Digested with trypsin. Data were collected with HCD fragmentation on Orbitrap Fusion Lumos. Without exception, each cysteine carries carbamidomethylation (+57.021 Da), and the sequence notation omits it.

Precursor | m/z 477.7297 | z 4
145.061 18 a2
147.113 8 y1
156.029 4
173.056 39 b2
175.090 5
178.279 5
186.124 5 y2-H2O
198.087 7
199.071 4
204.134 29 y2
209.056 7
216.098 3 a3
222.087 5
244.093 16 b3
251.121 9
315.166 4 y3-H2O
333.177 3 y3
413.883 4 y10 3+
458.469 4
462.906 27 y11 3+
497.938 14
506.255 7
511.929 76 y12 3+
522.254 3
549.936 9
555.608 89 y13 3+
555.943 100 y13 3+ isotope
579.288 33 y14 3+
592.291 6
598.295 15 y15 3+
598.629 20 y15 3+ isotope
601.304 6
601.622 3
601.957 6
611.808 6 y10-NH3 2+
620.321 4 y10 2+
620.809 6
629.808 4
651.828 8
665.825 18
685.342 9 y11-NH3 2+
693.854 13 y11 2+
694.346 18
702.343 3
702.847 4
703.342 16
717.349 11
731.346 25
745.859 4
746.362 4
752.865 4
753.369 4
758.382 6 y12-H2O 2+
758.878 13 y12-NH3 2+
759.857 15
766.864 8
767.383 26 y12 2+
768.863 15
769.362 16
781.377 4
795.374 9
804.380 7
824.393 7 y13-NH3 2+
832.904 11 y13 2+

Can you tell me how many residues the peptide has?
16 amino acid residues.

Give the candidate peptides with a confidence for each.
DGAMFFHWRRAAEEGK
Posterior probability: 99%

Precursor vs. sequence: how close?
Referenced to the computed m/z of 477.7297, the error is 0.0 ppm.